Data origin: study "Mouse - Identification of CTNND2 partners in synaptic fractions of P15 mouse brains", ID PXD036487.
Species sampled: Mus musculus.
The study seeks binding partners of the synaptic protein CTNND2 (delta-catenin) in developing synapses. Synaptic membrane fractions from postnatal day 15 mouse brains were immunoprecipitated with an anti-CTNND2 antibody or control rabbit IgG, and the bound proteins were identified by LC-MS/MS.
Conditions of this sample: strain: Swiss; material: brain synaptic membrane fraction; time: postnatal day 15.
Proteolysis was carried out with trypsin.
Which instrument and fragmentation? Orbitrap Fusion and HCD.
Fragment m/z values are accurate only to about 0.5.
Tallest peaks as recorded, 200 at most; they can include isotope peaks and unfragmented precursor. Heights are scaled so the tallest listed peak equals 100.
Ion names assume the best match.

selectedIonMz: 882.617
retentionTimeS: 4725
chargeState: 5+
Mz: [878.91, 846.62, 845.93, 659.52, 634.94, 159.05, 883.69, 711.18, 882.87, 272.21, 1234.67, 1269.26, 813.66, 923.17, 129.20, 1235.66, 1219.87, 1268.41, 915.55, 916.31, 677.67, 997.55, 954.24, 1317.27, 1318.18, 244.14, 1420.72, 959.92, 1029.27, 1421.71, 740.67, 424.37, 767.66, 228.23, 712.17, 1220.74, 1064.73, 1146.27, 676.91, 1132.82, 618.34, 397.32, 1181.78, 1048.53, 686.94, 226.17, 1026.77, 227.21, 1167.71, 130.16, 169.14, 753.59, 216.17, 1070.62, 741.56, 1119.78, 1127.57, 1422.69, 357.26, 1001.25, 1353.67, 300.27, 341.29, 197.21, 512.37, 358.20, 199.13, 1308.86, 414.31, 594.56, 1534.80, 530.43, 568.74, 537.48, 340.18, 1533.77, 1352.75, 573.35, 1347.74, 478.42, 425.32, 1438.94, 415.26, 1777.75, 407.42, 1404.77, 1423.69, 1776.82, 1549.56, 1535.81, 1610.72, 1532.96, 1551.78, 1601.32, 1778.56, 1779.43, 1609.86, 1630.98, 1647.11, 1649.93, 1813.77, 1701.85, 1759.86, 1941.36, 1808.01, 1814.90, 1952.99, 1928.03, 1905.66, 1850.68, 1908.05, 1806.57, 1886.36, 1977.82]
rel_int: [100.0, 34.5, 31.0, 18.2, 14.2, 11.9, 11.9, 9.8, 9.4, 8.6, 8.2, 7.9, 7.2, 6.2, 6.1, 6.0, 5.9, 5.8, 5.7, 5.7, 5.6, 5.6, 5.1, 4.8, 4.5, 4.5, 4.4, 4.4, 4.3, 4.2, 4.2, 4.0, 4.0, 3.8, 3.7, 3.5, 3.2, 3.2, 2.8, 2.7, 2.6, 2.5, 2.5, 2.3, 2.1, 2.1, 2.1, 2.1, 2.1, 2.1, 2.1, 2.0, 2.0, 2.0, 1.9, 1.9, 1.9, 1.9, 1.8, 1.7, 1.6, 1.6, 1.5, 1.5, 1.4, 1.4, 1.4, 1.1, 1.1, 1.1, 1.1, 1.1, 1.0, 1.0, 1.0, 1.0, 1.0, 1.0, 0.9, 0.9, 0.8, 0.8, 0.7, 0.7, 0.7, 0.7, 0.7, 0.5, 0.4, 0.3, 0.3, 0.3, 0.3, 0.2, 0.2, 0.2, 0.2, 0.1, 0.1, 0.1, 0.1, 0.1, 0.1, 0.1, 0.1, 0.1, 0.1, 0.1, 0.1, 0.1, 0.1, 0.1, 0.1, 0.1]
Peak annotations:
mz,ion
272.21,y2
659.52,y5
676.91,y11²⁺
1317.27,y22²⁺
228.23,b2
424.37,b4
1048.53,b10
1234.67,b12
1420.72,b13
711.18,b13²⁺
767.66,b14²⁺
1167.71,y19-H2O²⁺
845.93,y22-H3PO4³⁺ or y21³⁺
159.05,imm W
425.32,b4 isotope
1235.66,b12 isotope
1421.71,b13 isotope
Top hit: KVPVPEGLDLDAWINEPPSDSES(+79.97)EDEKPKAIFHEEEPR
How sure: about even, 40%
Also possible: KVPVPEGLDLDAWINEPPSDS(+79.97)ESEDEKPKAIFHEEEPR [less likely, 30%]; KVPVPEGLDLDAWINEPPS(+79.97)DSESEDEKPKAIFHEEEPR [less likely, 25%]
Protein's organism: Mus musculus
Measured neutral mass: 4408.049 Da